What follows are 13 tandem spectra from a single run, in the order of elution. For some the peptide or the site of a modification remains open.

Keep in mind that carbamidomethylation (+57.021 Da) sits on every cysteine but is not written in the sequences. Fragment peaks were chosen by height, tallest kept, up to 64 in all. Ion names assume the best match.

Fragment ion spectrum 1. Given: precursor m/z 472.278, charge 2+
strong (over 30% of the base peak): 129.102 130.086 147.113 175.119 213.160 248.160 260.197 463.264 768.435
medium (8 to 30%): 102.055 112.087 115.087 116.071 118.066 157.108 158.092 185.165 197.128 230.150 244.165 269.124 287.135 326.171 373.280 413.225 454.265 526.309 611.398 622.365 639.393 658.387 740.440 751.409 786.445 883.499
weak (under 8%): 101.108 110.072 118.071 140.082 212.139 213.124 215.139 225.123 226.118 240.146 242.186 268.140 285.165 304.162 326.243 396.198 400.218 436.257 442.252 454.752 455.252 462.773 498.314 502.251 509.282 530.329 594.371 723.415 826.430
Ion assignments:
102.055,Imm-E
112.087,Imm-R-17
157.108,y1-18
158.092,y1-17
175.119,y1
268.140,b2-17
285.165,b2
287.135,y2-17
304.162,y2
396.198,b3-17
400.218,y3-17
413.225,b3
462.773,precursor-18^2+
463.264,precursor-17^2+
498.314,a4
509.282,b4-17
526.309,b4
530.329,y4
611.398,a5
622.365,b5-17
639.393,b5
658.387,y5
740.440,a6
751.409,b6-17
768.435,b6
786.445,y6
Best match: RQQLLER picked at isotope +1 - almost certain, 99%

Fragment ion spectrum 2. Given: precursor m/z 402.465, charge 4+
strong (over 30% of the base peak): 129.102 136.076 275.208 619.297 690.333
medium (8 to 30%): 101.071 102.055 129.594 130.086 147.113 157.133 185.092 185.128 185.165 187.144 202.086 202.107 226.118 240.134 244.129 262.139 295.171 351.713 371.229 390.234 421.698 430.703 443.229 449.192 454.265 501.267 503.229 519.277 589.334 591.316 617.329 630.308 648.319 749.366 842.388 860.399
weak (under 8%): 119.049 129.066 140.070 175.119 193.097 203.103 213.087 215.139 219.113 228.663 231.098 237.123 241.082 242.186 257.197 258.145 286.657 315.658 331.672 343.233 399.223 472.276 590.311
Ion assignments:
101.071,Imm-Q
102.055,Imm-E
129.102,y1-18
129.594,y2-17^2+
130.086,y1-17
136.076,Imm-Y
147.113,y1
242.186,b2
257.197,y2-18
275.208,y2
315.658,y5-18^2+
343.233,a3
371.229,b3
390.234,y3
430.703,y7-17^2+
454.265,int(KELT(-18.01))
501.267,y4-18
519.277,y4
630.308,y5-18
648.319,y5
749.366,y6
860.399,y7-17
Best match: IKELT(-18.01)YQTEEDKK - more likely than not, 80%

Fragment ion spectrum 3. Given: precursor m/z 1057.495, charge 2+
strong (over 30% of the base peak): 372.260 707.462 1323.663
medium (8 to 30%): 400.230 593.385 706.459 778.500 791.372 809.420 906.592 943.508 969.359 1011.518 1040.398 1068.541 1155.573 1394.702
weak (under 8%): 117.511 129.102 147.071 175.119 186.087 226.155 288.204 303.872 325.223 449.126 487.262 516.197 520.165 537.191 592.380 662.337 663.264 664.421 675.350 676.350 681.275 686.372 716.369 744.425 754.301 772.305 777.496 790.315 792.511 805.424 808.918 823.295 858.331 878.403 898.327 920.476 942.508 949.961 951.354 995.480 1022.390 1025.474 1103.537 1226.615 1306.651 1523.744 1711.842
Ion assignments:
175.119,y1
186.087,b2
400.230,y3
487.262,y4
662.337,y14^2+
716.369,y7
772.305,b8-18
790.315,b8
1011.518,y10
1068.541,y11
1155.573,y12
1226.615,y13
1323.663,y14
1394.702,y15
1523.744,y16
Best match: GQSESTEAPASGPPTGTASPQR picked at isotope +1 - almost certain, 99%

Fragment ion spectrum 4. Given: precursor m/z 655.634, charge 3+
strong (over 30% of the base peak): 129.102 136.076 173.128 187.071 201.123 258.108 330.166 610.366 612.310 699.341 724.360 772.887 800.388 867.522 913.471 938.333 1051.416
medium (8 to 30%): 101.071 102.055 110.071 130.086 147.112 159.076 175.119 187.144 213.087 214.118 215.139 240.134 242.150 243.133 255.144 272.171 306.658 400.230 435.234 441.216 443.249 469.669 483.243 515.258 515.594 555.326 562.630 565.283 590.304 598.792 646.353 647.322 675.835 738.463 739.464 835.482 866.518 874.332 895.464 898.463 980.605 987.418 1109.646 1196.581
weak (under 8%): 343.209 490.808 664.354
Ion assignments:
101.071,Imm-Q
102.055,Imm-E
175.119,y1
255.144,y2-17
272.171,y2
306.658,y5^2+
400.230,y3
469.669,b9^2+
515.258,y4
612.310,y5
699.341,y6
800.388,y7
874.332,b9-64
895.464,y8-18
913.471,y8
938.333,b9
987.418,b10-64
1051.416,b10
Best match: KM(+15.99)GSCDGEGLLTSPDQPR picked at isotope +1 - almost certain, 99%

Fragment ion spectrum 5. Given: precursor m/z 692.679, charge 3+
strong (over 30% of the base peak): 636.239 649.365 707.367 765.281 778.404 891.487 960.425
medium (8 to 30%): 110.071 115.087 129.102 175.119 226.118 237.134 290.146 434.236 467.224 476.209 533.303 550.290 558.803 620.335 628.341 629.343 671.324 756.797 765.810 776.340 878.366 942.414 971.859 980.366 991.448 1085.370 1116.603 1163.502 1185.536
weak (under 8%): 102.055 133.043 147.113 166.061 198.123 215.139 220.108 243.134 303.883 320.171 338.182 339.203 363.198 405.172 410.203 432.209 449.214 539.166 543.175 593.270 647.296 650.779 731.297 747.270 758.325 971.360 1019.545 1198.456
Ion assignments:
102.055,Imm-E
175.119,y1
339.203,int(PQL)
363.198,y3
410.203,int(PSPQ)
432.209,b4
434.236,y4
533.303,y5
550.290,y11-17^2+
558.803,y11^2+
593.270,b11^2+
620.335,y6
647.296,b6
707.367,y7
758.325,b7-18
776.340,b7
778.404,y8
891.487,y9
942.414,b9-18
960.425,b9
1019.545,y10
1116.603,y11
1185.536,b11
Best match: KTSN(+0.98)SQEPSPQLASSVASTR - highly likely, 90%; alternatively KTSNSQ(+0.98)EPSPQLASSVASTR - less likely, 10%
Positional isomers that this scan does not fully resolve.

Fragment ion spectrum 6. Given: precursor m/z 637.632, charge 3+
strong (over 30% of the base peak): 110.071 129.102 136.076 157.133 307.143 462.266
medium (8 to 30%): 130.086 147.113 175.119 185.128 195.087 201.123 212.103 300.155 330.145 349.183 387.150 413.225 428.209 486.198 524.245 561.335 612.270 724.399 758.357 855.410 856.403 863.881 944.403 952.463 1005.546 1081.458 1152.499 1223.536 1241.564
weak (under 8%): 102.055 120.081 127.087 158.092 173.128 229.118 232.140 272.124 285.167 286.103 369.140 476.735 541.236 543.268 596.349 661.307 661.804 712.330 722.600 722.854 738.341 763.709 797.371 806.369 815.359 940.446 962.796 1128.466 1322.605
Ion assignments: nothing assigned
Best match: unidentified

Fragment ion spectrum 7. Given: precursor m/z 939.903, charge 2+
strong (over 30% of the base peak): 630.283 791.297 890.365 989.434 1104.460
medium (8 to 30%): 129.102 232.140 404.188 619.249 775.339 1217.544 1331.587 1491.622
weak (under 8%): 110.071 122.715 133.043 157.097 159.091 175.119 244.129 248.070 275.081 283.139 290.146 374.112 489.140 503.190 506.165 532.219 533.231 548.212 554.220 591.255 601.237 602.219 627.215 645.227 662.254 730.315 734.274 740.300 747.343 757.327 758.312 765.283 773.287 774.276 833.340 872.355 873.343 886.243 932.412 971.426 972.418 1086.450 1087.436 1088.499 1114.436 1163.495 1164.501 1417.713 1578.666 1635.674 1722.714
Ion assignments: nothing assigned
Best match: unidentified

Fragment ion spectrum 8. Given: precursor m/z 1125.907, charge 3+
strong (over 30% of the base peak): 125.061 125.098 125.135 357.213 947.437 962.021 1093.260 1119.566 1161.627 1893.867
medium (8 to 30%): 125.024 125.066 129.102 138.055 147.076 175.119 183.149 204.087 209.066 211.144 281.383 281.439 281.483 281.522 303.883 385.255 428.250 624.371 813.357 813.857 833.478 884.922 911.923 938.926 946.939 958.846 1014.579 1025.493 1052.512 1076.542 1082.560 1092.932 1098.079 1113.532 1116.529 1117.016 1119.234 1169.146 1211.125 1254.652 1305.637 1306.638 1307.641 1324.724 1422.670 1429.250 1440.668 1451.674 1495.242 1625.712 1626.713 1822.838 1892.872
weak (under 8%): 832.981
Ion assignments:
175.119,y1
385.255,y3
832.981,y14^2+
833.478,y14^2+ isotope
938.926,b17-17^2+
947.437,b17^2+
962.021,y16^2+
1025.493,b18^2+
1119.234,precursor-18^3+
1119.566,precursor-17^3+
1324.724,y11
1451.674,b13
1495.242,b26^2+
1893.867,b17
Best match: ENQEPLRSPEVGDEEALRPLTKENQEPLR picked at isotope +2 - about even, 60%

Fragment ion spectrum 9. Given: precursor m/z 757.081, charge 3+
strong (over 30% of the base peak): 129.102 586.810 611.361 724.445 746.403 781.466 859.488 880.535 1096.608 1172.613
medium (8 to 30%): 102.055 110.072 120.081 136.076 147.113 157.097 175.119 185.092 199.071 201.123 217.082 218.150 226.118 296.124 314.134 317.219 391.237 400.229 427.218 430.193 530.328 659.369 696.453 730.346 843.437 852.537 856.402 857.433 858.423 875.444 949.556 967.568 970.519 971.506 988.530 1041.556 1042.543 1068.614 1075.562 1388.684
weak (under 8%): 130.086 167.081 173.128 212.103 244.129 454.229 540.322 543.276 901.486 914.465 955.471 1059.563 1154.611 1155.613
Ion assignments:
102.055,Imm-E
120.081,b2-17^2+
129.102,y1-18
130.086,y1-17
147.113,y1
157.097,int(GV)
167.081,int(PS-18)
185.092,int(PS)
199.071,int(SE-18)
201.123,y2-17
217.082,int(SE)
218.150,y2
226.118,int(GVS-18)
244.129,int(GVS)
296.124,int(SEP-18)
314.134,int(SEP)
317.219,y3
391.237,b8^2+
427.218,int(PSEI)
430.193,int(SENV)
530.328,y5
540.322,b5
586.810,y11^2+
611.361,b6
659.369,y6
696.453,a7
724.445,b7
746.403,y7
781.466,b8
852.537,a9
859.488,y8
880.535,b9
949.556,b10-18
967.568,b10
970.519,y9-18
971.506,y19^2+
988.530,y9
1068.614,a11
1075.562,y10
1096.608,b11
1154.611,y11-18
1155.613,y11-18 isotope
1172.613,y11
1388.684,y13
Best match: VRAVNAIGVSEPSEISENVVAK picked at isotope +1 - almost certain, 99%

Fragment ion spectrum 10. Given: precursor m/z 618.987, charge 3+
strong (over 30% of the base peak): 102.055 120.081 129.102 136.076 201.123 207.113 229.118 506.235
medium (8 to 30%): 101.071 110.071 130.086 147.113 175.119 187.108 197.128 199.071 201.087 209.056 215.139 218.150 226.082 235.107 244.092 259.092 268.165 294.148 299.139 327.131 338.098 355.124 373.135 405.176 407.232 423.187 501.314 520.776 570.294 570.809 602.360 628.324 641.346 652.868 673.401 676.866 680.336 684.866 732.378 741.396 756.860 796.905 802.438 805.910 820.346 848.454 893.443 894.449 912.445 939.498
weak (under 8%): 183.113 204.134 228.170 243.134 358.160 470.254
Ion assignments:
102.055,a1
129.102,y1-18
130.086,y1-17
136.076,Imm-Y
147.113,y1
226.082,b2-18
244.092,b2
294.148,y2
355.124,b3-18
373.135,b3
407.232,y3
520.776,y8^2+
570.294,y4
848.454,y7-64
912.445,y7
Best match: ENEILDVKNEVYLM(+15.99)K picked at isotope +2 - almost certain, 99%

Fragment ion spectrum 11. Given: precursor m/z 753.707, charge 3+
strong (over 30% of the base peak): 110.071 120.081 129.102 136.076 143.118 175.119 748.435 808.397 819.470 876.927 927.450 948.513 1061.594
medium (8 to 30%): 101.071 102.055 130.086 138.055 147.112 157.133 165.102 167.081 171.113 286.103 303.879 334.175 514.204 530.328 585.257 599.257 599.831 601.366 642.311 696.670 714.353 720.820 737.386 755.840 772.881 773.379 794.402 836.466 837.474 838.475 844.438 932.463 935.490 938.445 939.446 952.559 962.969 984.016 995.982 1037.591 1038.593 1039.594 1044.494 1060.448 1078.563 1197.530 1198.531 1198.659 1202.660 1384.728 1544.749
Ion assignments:
102.055,Imm-E
110.071,Imm-H
120.081,Imm-F
136.076,Imm-Y
143.118,a2
171.113,b2
175.119,y1
334.175,b3
530.328,y4
599.257,b11^2+
599.831,y10^2+
601.366,y5
642.311,y17^3+
696.670,y18^3+
714.353,b7
748.435,y6
755.840,b14^2+
772.881,y13^2+
773.379,y13^2+ isotope
808.397,y14^2+
819.470,y7
876.927,y15^2+
927.450,y16^2+
948.513,y8
962.969,y17^2+
1044.494,y18^2+
1060.448,b10
1061.594,y9
1198.659,y10
1384.728,y12
1544.749,y13
Best match: GLYATHACGEHLEAFALLER picked at isotope +1 - almost certain, 99%

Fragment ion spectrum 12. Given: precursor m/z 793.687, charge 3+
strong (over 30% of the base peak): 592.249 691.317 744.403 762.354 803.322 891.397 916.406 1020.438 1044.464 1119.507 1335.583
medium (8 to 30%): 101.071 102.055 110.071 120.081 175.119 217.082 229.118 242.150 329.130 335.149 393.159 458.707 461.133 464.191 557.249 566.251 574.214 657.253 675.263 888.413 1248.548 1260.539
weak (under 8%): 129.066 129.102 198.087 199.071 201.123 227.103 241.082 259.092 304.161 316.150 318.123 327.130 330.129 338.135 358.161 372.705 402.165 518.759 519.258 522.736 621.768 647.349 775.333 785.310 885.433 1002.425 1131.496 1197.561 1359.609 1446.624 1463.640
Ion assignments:
101.071,Imm-Q
102.055,Imm-E
175.119,y1
199.071,int(ES-18)
201.123,int(EV-28)
217.082,int(ES)
229.118,int(EV)
241.082,int(EE-18)
242.150,int(QL)
259.092,int(EE)
316.150,int(SEV)
318.123,y2-17
330.129,int(EEA)
335.149,y2
358.161,int(EVE)
461.133,b4
464.191,y3
574.214,b5
592.249,y4
657.253,b6-18
675.263,b6
691.317,y5
762.354,y6
785.310,b7-18
803.322,b7
888.413,a8
891.397,y7
916.406,b8
1002.425,y8-18
1020.438,y8
1044.464,b9
1119.507,y9
1131.496,b10
1248.548,y10
1260.539,b11
1335.583,y11
1359.609,b12
1446.624,y12-17
1463.640,y12
Best match: M(+15.99)ESD(-18.01)LTQLQSEVEEAVQECR - about even, 60%; alternatively M(+15.99)ES(-18.01)DLTQLQSEVEEAVQECR - less likely, 15%; alternatively M(+15.99)ESDLT(-18.01)QLQSEVEEAVQECR - less likely, 10%; alternatively M(+15.99)E(-18.01)SDLTQLQSEVEEAVQECR - less likely, 5%
Positional isomers that this scan does not fully resolve.

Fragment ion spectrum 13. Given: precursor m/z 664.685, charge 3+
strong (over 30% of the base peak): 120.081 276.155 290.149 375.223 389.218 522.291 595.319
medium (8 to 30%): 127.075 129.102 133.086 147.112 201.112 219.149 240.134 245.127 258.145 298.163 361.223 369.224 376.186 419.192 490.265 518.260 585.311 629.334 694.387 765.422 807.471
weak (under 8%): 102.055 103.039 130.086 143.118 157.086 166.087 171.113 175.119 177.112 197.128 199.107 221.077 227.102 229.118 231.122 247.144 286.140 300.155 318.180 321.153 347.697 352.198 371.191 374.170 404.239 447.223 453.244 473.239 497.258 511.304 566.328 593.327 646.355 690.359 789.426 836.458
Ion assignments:
102.055,Imm-E
143.118,a2
171.113,b2
175.119,y1
298.163,y5^2+
352.198,y3-17
369.224,y3
453.244,y9-18^2+
497.258,y10-17^2+
595.319,y5
765.422,y7
836.458,y8
Best match: GLLDGLVN(+0.98)GAASSAGIPEPPR - about even, 55%

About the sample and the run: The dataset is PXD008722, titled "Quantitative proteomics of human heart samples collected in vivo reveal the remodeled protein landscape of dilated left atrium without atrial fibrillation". Material from Homo sapiens was analysed. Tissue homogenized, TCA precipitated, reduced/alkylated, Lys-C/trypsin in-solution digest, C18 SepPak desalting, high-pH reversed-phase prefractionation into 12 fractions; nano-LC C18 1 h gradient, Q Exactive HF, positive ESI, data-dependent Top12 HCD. Experimental condition: material: right atrium biopsy; clinical group: mitral valve regurgitation; fraction: 10. The protease used was trypsin. The method of fragmentation was HCD.